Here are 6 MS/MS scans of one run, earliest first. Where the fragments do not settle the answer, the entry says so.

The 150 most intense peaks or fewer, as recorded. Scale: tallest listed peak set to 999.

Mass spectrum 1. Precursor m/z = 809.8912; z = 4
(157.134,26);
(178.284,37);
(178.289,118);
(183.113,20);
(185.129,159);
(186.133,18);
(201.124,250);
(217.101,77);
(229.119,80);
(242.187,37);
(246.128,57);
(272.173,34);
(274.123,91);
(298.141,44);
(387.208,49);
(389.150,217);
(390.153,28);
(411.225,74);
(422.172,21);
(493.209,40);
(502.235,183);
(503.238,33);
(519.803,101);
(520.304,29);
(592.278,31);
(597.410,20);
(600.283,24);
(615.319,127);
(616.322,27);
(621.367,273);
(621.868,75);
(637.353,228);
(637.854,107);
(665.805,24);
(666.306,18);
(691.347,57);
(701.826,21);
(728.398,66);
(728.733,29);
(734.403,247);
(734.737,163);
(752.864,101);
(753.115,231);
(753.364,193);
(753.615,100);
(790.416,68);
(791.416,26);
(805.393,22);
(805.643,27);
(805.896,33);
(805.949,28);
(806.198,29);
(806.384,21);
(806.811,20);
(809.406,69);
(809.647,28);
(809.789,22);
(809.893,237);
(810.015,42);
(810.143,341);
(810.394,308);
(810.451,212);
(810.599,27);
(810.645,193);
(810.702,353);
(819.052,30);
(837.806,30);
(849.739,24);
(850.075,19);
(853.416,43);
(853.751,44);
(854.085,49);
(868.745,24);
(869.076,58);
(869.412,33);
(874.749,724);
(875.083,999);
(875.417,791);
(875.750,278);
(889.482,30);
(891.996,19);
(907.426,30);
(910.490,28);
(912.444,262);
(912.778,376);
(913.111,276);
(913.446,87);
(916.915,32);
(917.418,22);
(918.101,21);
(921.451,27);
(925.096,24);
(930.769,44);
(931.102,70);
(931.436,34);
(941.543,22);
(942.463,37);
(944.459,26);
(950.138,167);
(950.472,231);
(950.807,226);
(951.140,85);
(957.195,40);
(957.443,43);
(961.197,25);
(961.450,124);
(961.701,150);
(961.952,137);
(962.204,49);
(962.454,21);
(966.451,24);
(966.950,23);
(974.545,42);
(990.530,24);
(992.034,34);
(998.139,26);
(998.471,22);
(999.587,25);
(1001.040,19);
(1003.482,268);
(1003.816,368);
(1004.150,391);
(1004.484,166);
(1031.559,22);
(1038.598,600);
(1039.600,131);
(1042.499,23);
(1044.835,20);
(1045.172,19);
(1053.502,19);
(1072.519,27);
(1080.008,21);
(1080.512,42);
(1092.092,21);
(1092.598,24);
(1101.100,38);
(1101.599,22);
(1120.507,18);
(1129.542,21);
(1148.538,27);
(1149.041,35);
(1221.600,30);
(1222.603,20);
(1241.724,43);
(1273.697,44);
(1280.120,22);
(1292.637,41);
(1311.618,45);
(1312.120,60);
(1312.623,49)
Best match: DIC[+57.0215]LIPASAHGTNPASAHMAGM[+15.9949]QVVVVAC[+57.0215]DK (almost certain, 98%)
Calculated mass: 3235.5246 Da | Bond coverage: 14 of 30 | Protein match: Glycine dehydrogenase (decarboxylating) (gcvP, Q8XD33)
What each peak is: y3 at 422.172; y4 at 493.209; y5 at 592.278; y6 at 691.347; y7 at 790.416; y8 at 889.482; y11 at 1221.600; y12 at 1292.637; y21^2 at 1080.008; y22^2 at 1148.538; y26^2 at 1311.618; y26^3 at 874.749; y27^3 at 912.444; y28^3 at 950.138; y29^3 at 1003.482; y29^4 at 752.864; b2 at 229.119; b3 at 389.150; b4 at 502.235; b5 at 615.319; y20-H2O^2 at 1042.499; a2 at 201.124; precursor-H2O^4 at 805.393; precursor^4 at 809.893; int(IC[+57.0215]L) at 387.208; b3+i at 390.153; b4+i at 503.238; b5+i at 616.322; y29^4+i at 753.115; y29^4+2i at 753.364; y29^4+3i at 753.615; y7+i at 791.416; precursor-H2O^4+i at 805.643; precursor-H2O^4+2i at 805.896; precursor^4+i at 810.143; precursor^4+2i at 810.394; precursor^4+3i at 810.645; y26^3+i at 875.083; y26^3+2i at 875.417; y26^3+3i at 875.750; y27^3+i at 912.778; y27^3+2i at 913.111; y27^3+3i at 913.446; y28^3+i at 950.472; y28^3+2i at 950.807; y28^3+3i at 951.140; y29^3+i at 1003.816; y29^3+2i at 1004.150; y29^3+3i at 1004.484; y21^2+i at 1080.512; y22^2+i at 1149.041; y11+i at 1222.603; y26^2+i at 1312.120; y26^2+2i at 1312.623

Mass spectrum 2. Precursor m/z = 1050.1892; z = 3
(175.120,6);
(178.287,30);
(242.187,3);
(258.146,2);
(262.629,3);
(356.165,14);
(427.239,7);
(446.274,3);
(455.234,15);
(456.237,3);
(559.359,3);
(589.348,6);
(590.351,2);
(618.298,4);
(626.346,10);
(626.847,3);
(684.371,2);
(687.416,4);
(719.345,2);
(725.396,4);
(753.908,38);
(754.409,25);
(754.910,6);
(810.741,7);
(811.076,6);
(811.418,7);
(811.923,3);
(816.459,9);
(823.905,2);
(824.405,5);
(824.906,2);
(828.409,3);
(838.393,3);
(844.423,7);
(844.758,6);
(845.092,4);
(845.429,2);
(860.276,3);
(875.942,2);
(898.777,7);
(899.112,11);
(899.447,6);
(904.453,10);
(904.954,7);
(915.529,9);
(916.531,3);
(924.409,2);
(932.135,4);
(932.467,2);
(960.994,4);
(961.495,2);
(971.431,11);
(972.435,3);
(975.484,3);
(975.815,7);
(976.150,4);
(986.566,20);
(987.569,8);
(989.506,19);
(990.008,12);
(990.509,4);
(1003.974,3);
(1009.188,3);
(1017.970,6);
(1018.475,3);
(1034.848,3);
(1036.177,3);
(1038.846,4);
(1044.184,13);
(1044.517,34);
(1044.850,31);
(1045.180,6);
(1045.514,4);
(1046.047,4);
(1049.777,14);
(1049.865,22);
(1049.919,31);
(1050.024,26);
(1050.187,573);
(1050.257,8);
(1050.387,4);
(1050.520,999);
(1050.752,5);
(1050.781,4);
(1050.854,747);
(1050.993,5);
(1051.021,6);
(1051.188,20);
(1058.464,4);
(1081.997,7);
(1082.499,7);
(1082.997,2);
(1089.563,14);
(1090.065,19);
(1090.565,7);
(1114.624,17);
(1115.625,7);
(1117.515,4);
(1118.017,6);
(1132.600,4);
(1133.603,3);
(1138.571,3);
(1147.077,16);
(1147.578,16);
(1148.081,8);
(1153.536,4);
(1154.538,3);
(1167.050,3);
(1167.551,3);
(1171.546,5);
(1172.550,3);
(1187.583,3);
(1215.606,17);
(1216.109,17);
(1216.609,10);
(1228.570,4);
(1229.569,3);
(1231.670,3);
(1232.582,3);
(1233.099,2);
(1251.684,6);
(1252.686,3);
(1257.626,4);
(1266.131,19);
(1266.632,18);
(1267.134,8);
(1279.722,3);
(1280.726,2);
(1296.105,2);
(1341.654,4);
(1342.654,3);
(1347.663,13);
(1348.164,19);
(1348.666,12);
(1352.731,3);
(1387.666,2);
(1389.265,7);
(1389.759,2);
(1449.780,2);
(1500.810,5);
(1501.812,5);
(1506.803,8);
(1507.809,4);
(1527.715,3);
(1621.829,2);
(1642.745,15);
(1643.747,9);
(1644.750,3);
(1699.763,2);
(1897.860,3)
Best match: [-17.0265]-QIMVYTHDSIGLGEDGPTHQAVEQLASLR (almost certain, 99%)
Calculated mass: 3147.5295 Da | Bond coverage: 26 of 28 | Protein match: Transketolase 2 (tktB, P33570)
What each peak is: y1 at 175.120; y4 at 446.274; y5 at 559.359; y6 at 687.416; y7 at 816.459; y8 at 915.529; y9 at 986.566; y10 at 1114.624; y11 at 1251.684; y11^2 at 626.346; y12 at 1352.731; y13 at 1449.780; y13^2 at 725.396; y14 at 1506.803; y14^2 at 753.908; y15 at 1621.829; y16^2 at 875.942; y17^2 at 904.453; y18^2 at 960.994; y19^2 at 989.506; y20^2 at 1046.047; y21^2 at 1089.563; y22^2 at 1147.077; y23^2 at 1215.606; y24^2 at 1266.131; y25^2 at 1347.663; y27^3 at 975.484; b3 at 356.165; b4 at 455.234; b5 at 618.298; b6 at 719.345; b8 at 971.431; b9 at 1058.464; b10 at 1171.546; b11 at 1228.570; b12 at 1341.654; b14 at 1527.715; b15 at 1642.745; b16 at 1699.763; b18 at 1897.860; b19^2 at 1017.970; b20^2 at 1081.997; b21^2 at 1117.515; b22^2 at 1167.050; b26^2 at 1387.666; y22-NH3^2 at 1138.571; y24-NH3^2 at 1257.626; b7-H2O at 838.393; b10-H2O at 1153.536; a4 at 427.239; precursor-H2O^3 at 1044.184; precursor-NH3^3 at 1044.517; precursor^3 at 1050.187; int(SIG) at 258.146; b4+i at 456.237; y11^2+i at 626.847; y14^2+i at 754.409; y14^2+2i at 754.910; y17^2+i at 904.954; y8+i at 916.531; y18^2+i at 961.495; b8+i at 972.435; y27^3+i at 975.815; y27^3+2i at 976.150; y9+i at 987.569; y19^2+i at 990.008; y19^2+2i at 990.509; b19^2+i at 1018.475; precursor-NH3^3+i at 1044.850; precursor-NH3^3+2i at 1045.180; precursor-NH3^3+3i at 1045.514; precursor^3+i at 1050.520; precursor^3+2i at 1050.854; precursor^3+3i at 1051.188; b20^2+i at 1082.499; b20^2+2i at 1082.997; y21^2+i at 1090.065; y21^2+2i at 1090.565; y10+i at 1115.625; b21^2+i at 1118.017; y22^2+i at 1147.578; y22^2+2i at 1148.081; b10-H2O+i at 1154.538; b22^2+i at 1167.551; b10+i at 1172.550; y23^2+i at 1216.109; y23^2+2i at 1216.609; b11+i at 1229.569; y11+i at 1252.686; y24^2+i at 1266.632; y24^2+2i at 1267.134; b12+i at 1342.654; y25^2+i at 1348.164; y25^2+2i at 1348.666; y14+i at 1507.809; b15+i at 1643.747; b15+2i at 1644.750

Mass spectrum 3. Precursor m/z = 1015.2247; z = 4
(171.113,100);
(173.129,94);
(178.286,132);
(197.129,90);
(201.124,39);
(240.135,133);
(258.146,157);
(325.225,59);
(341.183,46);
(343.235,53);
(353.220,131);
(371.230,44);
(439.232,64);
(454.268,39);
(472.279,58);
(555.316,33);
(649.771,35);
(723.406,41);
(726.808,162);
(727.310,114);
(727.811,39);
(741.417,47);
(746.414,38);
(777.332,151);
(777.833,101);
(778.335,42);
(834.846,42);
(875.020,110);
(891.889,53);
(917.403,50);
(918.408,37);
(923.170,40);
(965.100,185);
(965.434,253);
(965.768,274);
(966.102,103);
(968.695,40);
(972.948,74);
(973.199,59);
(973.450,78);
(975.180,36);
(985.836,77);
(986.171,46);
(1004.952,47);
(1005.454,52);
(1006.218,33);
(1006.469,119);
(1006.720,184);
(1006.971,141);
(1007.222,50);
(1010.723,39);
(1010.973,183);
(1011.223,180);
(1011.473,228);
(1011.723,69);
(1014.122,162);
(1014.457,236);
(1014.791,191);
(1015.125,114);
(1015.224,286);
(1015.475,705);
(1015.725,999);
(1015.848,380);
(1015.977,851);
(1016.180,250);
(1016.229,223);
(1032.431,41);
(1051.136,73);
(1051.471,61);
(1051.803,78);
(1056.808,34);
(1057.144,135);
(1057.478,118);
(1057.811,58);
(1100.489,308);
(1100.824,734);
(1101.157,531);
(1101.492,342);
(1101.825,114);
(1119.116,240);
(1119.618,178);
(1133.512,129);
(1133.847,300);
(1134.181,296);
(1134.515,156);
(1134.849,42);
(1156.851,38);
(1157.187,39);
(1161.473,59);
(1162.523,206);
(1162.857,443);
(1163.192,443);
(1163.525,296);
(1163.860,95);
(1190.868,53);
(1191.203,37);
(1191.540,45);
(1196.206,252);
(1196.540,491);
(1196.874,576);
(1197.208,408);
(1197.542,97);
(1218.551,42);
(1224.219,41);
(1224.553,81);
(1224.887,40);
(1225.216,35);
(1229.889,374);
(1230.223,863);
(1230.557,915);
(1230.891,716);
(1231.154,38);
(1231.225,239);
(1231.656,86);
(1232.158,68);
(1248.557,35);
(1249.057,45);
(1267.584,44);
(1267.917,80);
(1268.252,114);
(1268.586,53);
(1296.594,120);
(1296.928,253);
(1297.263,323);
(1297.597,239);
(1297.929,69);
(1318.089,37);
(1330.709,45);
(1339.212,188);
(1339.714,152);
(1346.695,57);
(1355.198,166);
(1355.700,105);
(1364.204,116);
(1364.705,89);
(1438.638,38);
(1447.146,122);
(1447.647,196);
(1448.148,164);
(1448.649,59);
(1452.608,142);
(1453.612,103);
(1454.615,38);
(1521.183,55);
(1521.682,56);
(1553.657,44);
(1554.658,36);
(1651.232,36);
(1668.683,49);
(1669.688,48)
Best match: GISITTSVMQFPYHDC[+57.0215]LVNLLDTPGHEDFSEDTYR (almost certain, 99%)
Calculated mass: 4056.8510 Da | Bond coverage: 19 of 34 | Protein match: Peptide chain release factor 3 (prfC, P0A7I6)
What each peak is: y3 at 439.232; y7 at 917.403; y8 at 1032.431; y9 at 1161.473; y10^2 at 649.771; y12 at 1452.608; y12^2 at 726.808; y13 at 1553.657; y13^2 at 777.332; y14 at 1668.683; y14^2 at 834.846; y17^2 at 1004.952; y21^2 at 1248.557; y24^2 at 1447.146; y24^3 at 965.100; y26^3 at 1056.808; y27^3 at 1100.489; y28^3 at 1133.512; y29^3 at 1162.523; y30^3 at 1196.206; y31^3 at 1229.889; y32^3 at 1267.584; y33^3 at 1296.594; b2 at 171.113; b3 at 258.146; b4 at 371.230; b5 at 472.279; y24-NH3^2 at 1438.638; b3-H2O at 240.135; b4-H2O at 353.220; b5-H2O at 454.268; b6-H2O at 555.316; b8-H2O at 741.417; a4 at 343.235; precursor-H2O^4 at 1010.723; precursor-NH3^4 at 1010.973; precursor^4 at 1015.224; int(IS-CO) at 173.129; int(IS) at 201.124; y12^2+i at 727.310; y12^2+2i at 727.811; y13^2+i at 777.833; y13^2+2i at 778.335; y7+i at 918.408; y24^3+i at 965.434; y24^3+2i at 965.768; y24^3+3i at 966.102; y17^2+i at 1005.454; precursor-NH3^4+i at 1011.223; precursor-NH3^4+2i at 1011.473; precursor-NH3^4+3i at 1011.723; precursor^4+i at 1015.475; precursor^4+2i at 1015.725; precursor^4+3i at 1015.977; y27^3+i at 1100.824; y27^3+2i at 1101.157; y27^3+3i at 1101.492; y28^3+i at 1133.847; y28^3+2i at 1134.181; y28^3+3i at 1134.515; y29^3+i at 1162.857; y29^3+2i at 1163.192; y29^3+3i at 1163.525; y30^3+i at 1196.540; y30^3+2i at 1196.874; y30^3+3i at 1197.208; y31^3+i at 1230.223; y31^3+2i at 1230.557; y31^3+3i at 1230.891; y21^2+i at 1249.057; y32^3+i at 1267.917; y32^3+2i at 1268.252; y32^3+3i at 1268.586; y33^3+i at 1296.928; y33^3+2i at 1297.263; y33^3+3i at 1297.597; y24^2+i at 1447.647; y24^2+2i at 1448.148; y24^2+3i at 1448.649; y12+i at 1453.612; y12+2i at 1454.615; y13+i at 1554.658; y14+i at 1669.688

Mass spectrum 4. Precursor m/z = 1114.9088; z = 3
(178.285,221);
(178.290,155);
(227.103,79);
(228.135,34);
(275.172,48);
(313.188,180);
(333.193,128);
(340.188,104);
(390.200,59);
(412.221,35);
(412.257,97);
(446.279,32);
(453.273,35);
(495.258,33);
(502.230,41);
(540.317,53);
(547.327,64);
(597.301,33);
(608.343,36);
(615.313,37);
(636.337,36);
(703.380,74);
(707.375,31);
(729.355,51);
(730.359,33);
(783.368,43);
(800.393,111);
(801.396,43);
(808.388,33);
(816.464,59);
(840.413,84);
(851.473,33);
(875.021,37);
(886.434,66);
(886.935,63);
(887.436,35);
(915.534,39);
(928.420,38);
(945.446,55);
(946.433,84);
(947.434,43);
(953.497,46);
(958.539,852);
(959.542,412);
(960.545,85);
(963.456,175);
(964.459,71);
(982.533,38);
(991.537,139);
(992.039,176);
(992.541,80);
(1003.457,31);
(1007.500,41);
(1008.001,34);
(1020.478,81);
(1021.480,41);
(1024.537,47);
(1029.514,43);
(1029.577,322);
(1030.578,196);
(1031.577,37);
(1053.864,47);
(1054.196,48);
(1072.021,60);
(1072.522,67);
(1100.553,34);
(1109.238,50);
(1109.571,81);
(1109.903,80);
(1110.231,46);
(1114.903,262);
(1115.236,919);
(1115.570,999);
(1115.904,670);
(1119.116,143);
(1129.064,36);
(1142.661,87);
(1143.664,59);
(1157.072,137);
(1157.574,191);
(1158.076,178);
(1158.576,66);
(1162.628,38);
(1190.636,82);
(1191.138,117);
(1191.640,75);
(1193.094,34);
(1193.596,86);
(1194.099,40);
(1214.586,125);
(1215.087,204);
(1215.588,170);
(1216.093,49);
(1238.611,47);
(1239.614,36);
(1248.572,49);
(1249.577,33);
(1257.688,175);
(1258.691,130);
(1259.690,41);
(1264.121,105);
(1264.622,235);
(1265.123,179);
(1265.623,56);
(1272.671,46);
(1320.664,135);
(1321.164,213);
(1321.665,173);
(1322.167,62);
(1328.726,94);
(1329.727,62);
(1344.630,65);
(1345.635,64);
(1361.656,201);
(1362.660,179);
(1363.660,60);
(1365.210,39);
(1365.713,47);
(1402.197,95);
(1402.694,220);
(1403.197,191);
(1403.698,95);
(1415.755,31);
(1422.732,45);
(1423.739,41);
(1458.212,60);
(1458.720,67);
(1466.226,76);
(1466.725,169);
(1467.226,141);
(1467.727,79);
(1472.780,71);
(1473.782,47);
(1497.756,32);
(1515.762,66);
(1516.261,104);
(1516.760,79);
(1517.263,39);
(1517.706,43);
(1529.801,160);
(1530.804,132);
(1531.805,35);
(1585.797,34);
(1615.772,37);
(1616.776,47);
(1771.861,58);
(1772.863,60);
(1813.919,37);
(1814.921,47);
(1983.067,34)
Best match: ASQNTLNAYGPMLPELLGGSADLAPSNLTIWK (almost certain, 99%)
Calculated mass: 3341.6966 Da | Bond coverage: 19 of 31 | Protein match: Transketolase 2 (tktB, P33570)
What each peak is: y2 at 333.193; y3 at 446.279; y4 at 547.327; y8 at 958.539; y9 at 1029.577; y10 at 1142.661; y11 at 1257.688; y12 at 1328.726; y13 at 1415.755; y14 at 1472.780; y15 at 1529.801; y19^2 at 991.537; y23^2 at 1190.636; b5 at 502.230; b6 at 615.313; b7 at 729.355; b8 at 800.393; b9 at 963.456; b10 at 1020.478; b12 at 1248.572; b13 at 1361.656; b17 at 1813.919; y19-H2O^2 at 982.533; b6-H2O at 597.301; b8-NH3 at 783.368; b9-H2O at 945.446; b9-NH3 at 946.433; b10-NH3 at 1003.457; b13-NH3 at 1344.630; precursor-NH3^3 at 1109.238; int(PE) at 227.103; int(LN) at 228.135; int(LPE) at 340.188; int(PSNL) at 412.221; int(LPEL) at 453.273; b7+i at 730.359; b8+i at 801.396; b9-NH3+i at 947.434; y8+i at 959.542; y8+2i at 960.545; b9+i at 964.459; y19^2+i at 992.039; y19^2+2i at 992.541; b10+i at 1021.480; y9+i at 1030.578; y9+2i at 1031.577; precursor-NH3^3+i at 1109.571; precursor-NH3^3+2i at 1109.903; precursor-NH3^3+3i at 1110.231; y10+i at 1143.664; y23^2+i at 1191.138; y23^2+2i at 1191.640; b12+i at 1249.577; y11+i at 1258.691; y11+2i at 1259.690; y12+i at 1329.727; b13-NH3+i at 1345.635; b13+i at 1362.660; b13+2i at 1363.660; y14+i at 1473.782; y15+i at 1530.804; y15+2i at 1531.805; b17+i at 1814.921

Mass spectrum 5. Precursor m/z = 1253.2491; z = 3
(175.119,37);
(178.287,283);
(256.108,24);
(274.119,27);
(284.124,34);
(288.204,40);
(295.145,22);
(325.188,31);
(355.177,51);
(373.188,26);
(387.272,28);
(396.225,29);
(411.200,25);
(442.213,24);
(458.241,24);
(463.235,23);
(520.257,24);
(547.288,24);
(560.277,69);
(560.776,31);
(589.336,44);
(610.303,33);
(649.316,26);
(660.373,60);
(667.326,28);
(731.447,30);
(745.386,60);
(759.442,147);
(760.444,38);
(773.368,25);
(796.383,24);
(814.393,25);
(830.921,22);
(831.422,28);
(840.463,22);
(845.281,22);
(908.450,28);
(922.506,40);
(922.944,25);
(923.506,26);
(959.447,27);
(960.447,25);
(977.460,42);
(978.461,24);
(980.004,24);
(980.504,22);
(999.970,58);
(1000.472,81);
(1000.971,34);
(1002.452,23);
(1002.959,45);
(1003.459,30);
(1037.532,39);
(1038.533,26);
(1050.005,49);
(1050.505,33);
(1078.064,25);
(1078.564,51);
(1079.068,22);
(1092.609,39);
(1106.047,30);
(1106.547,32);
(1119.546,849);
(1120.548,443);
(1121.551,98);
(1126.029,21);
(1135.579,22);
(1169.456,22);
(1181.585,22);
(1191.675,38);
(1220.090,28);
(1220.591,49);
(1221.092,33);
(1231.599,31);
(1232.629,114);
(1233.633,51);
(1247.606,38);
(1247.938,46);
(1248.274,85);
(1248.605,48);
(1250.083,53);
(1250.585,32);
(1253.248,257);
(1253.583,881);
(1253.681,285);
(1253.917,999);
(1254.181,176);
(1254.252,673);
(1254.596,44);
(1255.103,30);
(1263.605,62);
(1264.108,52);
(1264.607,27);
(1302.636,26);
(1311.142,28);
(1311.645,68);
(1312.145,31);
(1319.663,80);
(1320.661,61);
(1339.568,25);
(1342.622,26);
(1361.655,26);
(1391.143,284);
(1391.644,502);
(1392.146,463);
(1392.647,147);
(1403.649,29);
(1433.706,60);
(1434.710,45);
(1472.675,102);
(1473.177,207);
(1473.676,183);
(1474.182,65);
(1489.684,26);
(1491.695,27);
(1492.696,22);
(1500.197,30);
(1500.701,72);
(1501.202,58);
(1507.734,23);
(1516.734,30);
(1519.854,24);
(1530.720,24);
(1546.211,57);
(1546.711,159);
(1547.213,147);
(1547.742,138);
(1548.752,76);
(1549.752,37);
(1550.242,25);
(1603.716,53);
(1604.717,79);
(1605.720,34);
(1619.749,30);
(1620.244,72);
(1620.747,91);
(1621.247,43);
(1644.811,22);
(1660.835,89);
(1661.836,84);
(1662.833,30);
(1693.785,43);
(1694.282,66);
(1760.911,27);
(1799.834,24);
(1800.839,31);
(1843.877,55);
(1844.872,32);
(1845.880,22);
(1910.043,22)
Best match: WSVFFFYPADFTFVC[+57.0215]PTELGDVADHYEELQK (highly likely, 90%)
Calculated mass: 3756.7123 Da | Bond coverage: 12 of 30 | Protein match: Alkyl hydroperoxide reductase C (ahpC, P0AE10)
What each peak is: y10 at 1231.599; y12 at 1403.649; y13 at 1516.734; y16 at 1843.877; y17^2 at 1002.452; y23^2 at 1342.622; y24^2 at 1391.143; y25^2 at 1472.675; y26^2 at 1546.211; y27^2 at 1619.749; b2 at 274.119; b3 at 373.188; b4 at 520.257; b5 at 667.326; b6 at 814.393; b7 at 977.460; b2-H2O at 256.108; b3-H2O at 355.177; b5-H2O at 649.316; b6-H2O at 796.383; b7-H2O at 959.447; precursor^3 at 1253.248; b7-H2O+i at 960.447; b7+i at 978.461; y17^2+i at 1002.959; y17^2+2i at 1003.459; precursor^3+i at 1253.583; precursor^3+2i at 1253.917; precursor^3+3i at 1254.252; y24^2+i at 1391.644; y24^2+2i at 1392.146; y24^2+3i at 1392.647; y25^2+i at 1473.177; y25^2+2i at 1473.676; y25^2+3i at 1474.182; y26^2+i at 1546.711; y26^2+2i at 1547.213; y27^2+i at 1620.244; y27^2+2i at 1620.747; y27^2+3i at 1621.247; y16+i at 1844.872; y16+2i at 1845.880
Probable second peptide in the scan: AGISFLAVYDGSC[+57.0215]FDPVQAVINNSLPNYNEDVLR (3+, m/z 1253.28): y1 at 175.119; y2 at 288.204; y3 at 387.272; b6 at 589.336; b7 at 660.373; y6 at 745.386; b8 at 759.442; y7 at 908.450; b9 at 922.506; b10 at 1037.532; y9 at 1119.546; b12 at 1181.585; y10 at 1232.629; y11 at 1319.663; y12 at 1433.706; y13 at 1547.742; b15 at 1603.716; y14 at 1660.835; b17 at 1799.834

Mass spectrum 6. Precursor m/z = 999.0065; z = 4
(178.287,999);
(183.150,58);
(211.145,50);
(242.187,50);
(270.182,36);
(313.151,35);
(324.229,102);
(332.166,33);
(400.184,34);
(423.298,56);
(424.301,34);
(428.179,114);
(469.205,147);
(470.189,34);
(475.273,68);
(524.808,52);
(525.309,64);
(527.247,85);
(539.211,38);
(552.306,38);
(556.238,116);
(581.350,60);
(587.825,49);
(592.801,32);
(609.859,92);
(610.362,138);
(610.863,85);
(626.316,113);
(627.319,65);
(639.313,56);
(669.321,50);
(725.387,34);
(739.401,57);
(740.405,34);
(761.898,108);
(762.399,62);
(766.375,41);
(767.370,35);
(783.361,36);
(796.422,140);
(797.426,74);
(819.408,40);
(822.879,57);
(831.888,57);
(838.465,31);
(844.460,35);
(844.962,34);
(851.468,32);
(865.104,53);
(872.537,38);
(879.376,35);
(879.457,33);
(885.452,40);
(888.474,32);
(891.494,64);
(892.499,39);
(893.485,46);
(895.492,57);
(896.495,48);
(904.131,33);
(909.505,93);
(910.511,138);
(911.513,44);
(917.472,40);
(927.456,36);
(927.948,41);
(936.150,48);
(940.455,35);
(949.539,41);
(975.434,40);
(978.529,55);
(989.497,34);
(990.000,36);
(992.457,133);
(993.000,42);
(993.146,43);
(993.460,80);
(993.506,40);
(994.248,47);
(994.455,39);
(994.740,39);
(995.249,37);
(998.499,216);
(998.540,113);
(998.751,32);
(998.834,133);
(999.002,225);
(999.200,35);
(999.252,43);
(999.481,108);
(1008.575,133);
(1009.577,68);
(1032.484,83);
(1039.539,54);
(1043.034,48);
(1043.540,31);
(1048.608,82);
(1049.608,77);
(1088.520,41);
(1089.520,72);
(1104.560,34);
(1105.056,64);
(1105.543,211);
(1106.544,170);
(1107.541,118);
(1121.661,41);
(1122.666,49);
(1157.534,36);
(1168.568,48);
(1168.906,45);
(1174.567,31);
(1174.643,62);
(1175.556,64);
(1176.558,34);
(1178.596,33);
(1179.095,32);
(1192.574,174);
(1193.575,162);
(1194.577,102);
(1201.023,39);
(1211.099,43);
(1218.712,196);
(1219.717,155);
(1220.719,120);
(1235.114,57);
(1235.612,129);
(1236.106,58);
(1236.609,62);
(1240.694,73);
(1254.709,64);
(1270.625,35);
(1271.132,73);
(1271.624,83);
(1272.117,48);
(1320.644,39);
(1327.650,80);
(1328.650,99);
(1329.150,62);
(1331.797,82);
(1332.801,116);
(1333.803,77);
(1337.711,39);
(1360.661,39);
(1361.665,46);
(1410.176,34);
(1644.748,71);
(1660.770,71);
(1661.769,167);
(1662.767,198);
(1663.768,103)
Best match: AIQLHPLVC[+57.0215]AAYNADFDGDQM[+15.9949]AVHVPLTLEAQLEAR (about even, 60%); or other (about even, 40%)
What each peak is: y11 at 1240.694; y20^2 at 1105.056; y21^2 at 1178.596; y24^2 at 1328.650; y25^2 at 1410.176; y25^3 at 940.455; b8 at 872.537; b10^2 at 552.306; b11 at 1174.643; b11^2 at 587.825; b12 at 1337.711; b14^2 at 761.898; b15^2 at 819.408; y16-H2O^2 at 888.474; b22-NH3^2 at 1201.023; precursor^4 at 999.002; b14^2+i at 762.399; precursor^4+i at 999.252; y21^2+i at 1179.095; y24^2+i at 1329.150

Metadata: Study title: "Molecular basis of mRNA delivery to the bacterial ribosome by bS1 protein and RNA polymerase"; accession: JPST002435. Biological source: Escherichia coli. The study examines how the 30S ribosomal subunit is recruited to mRNAs by ribosomal protein bS1 and RNA polymerase, combining cryo-EM, single-molecule fluorescence and whole-cell cross-linking mass spectrometry. These runs are peptide size-exclusion fractions of one cross-linked E. coli sample enriched by RNA polymerase (RpoB) pull-down, each injected once or twice. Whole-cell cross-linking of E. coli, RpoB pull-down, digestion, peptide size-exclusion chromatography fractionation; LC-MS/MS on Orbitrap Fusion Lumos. Experimental condition: fraction: peptide SEC fraction 6. Protease used: trypsin. Instrument used: Orbitrap Fusion Lumos. Fragmentation used: HCD.